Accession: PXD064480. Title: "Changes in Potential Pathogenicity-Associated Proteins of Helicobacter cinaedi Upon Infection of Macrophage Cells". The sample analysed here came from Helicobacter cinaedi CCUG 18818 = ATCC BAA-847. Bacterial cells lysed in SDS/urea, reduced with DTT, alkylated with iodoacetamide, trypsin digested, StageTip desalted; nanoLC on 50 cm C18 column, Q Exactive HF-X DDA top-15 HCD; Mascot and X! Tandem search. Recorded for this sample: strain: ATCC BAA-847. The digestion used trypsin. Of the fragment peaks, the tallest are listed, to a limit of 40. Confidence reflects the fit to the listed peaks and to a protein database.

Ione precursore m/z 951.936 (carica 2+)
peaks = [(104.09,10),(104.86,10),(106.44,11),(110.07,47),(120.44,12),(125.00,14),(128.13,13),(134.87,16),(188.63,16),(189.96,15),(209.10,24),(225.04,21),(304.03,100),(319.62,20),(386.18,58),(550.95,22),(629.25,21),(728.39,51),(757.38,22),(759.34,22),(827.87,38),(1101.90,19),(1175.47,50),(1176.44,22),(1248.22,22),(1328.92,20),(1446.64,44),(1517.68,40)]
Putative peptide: TFHAGDKC(cam)EEPNLQEK (high)
Bond coverage: 6 of 15
Peak labels: 110.07 (Imm-H); 209.10 (int(HA)); 386.18 (b3); 629.25 (b6); 728.39 (y6); 757.38 (b7); 759.34 (y13²⁺); 827.87 (y14²⁺); 1175.47 (b10); 1446.64 (y12); 1517.68 (y13)